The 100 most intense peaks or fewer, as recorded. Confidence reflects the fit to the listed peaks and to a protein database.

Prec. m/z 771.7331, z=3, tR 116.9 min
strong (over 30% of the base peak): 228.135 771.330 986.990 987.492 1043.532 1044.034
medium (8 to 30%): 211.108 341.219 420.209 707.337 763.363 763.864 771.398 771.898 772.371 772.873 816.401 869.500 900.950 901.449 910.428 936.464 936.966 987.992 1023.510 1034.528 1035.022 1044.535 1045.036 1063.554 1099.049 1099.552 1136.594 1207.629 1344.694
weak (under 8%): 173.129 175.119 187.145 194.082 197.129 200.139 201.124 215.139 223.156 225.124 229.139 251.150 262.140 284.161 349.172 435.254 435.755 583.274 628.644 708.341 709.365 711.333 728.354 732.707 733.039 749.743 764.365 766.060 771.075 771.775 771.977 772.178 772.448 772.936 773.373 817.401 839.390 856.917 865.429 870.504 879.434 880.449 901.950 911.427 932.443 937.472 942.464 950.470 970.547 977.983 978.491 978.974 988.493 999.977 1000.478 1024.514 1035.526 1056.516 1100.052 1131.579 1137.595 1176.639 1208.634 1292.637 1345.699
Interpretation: VQLTAAQEQHALLAQQYASDK (0.99)
Modifications: none | Elemental formula: C100H161N29O34 | Precursor mass error: +0.6 ppm | Explained intensity: 64% | Cleavages seen: 16 of 20 | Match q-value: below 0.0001 | From protein: Protein lava lamp (lva, Q8MSS1) | Location: 1361-1381 | Species: Drosophila melanogaster | Order not fixed by the main ion series: V1-Q2, Q7-Q9, D20-K21
Labelled peaks: y_19^2 at 1043.532 | b_2 at 228.135 | y_19^2 iso1 at 1044.034 | y_18^2 at 986.990 | y_18^2 iso1 at 987.492 | y_17^2 at 936.464 | y_19^2 iso2 at 1044.535 | y_16^2 at 900.950 | y_17^2 iso1 at 936.966 | y_8 at 910.428 | b_2-17 at 211.108 | y_16^2 iso1 at 901.449 | y_18^2 iso2 at 987.992 | y_19-18^2 at 1034.528 | y_10 at 1136.594 | y_9 at 1023.510 | b_3 at 341.219 | y_19-18^2 iso1 at 1035.022 | y_19^2 iso3 at 1045.036 | y_20-17^2 at 1099.049 | y_11 at 1207.629 | y_12 at 1344.694 | y_20-17^2 iso1 at 1099.552 | y_4 at 420.209 | y_3 at 349.172 | y_7 at 839.390 | y_15^2 at 865.429 | y_18-18^2 iso1 at 978.491 | y_5 at 583.274 | y_16^2 iso2 at 901.950 | y_19-18^2 iso2 at 1035.526 | y_18^2 iso3 at 988.493 | y_10 iso1 at 1137.595 | y_8 iso1 at 911.427 | b_2 iso1 at 229.139 | y_18-18^2 at 977.983 | y_17^2 iso2 at 937.472 | y_9 iso1 at 1024.514 | int LT at 215.139 | a_2 at 200.139 | y_12 iso1 at 1345.699 | y_20-17^2 iso2 at 1100.052 | int LT-18 at 197.129 | y_11 iso1 at 1208.634 | y_15-17^2 at 856.917 | y_6 at 711.333 | parent-17^3 at 766.060 | int LT-28 at 187.145 | y_2 at 262.140

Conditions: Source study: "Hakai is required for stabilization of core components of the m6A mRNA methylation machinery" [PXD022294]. Biological source: Drosophila melanogaster. Recorded for this sample: strain: S2R+; material: cells; genotype: control knockdown (lacZ dsRNA). Protein digestion was performed with trypsin. Fragment spectra were generated by HCD and measured on Q Exactive Plus.